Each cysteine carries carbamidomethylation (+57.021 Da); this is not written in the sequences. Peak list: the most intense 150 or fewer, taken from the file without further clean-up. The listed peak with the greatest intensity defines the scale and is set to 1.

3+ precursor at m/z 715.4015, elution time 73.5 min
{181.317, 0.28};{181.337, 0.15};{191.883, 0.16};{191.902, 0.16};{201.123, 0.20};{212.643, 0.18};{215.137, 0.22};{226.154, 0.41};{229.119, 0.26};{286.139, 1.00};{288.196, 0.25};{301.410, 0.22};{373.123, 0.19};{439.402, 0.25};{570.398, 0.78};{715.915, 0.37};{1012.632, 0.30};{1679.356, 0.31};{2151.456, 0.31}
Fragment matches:
- 570.398: y5+
- 1012.632: y9+
- 229.119: b2+
- 286.139: b3+
- 201.123: a2+
- 226.154: int. PK
Interpretation: LDGLVDTPTGYIESLPKVVK, probability 0.60
Neutral mass: 2143.183 Da

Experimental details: Derived from Mus musculus. Enzymatic digestion was performed using trypsin. Data were collected on Q Exactive.